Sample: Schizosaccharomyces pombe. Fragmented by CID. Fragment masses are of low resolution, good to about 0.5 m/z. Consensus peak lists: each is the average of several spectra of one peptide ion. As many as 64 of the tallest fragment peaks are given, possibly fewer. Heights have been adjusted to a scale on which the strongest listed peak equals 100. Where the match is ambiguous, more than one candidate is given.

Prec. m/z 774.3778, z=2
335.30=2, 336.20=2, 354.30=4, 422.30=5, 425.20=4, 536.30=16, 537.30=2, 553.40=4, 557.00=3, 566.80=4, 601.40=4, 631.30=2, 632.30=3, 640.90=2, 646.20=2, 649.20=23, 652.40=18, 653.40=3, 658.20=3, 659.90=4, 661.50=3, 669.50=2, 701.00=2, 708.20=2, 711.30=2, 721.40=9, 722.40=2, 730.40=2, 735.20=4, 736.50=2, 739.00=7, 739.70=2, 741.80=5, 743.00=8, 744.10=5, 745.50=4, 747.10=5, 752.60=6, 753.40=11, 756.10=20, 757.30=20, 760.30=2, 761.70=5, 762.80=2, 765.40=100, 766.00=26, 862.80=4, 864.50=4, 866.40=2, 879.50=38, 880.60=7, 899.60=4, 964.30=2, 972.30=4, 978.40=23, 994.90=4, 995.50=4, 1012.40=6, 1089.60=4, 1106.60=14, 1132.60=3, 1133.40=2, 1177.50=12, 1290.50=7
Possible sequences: {"QELAQVTEINSC[+57.0215]R": "99%"}
PTMs: carbamidomethylation on C12
Bonds covered: 8 of 12
From protein: Spindle assembly checkpoint component mad1 (mad1, P87169)
Protein positions: 511-523
Species: Schizosaccharomyces pombe
Order not fixed by the main ion series: Q1-E2, T7-E8, S11-R13
Explained peaks: 422.30 y3 | 536.30 y4 | 649.20 y5 | 879.50 y7 | 978.40 y8 | 1106.60 y9 | 1177.50 y10 | 1290.50 y11 | 1012.40 b9 | 631.30 y5-18 | 632.30 y5-17 | 760.30 y6-18 | 354.30 b3-17 | 425.20 b4-17 | 652.40 b6-17 | 753.40 b7-17 | 995.50 b9-17 | 765.40 p-18^2 | 537.30 y4 M+1 | 653.40 b6-17 M+1 | 880.60 y7 M+1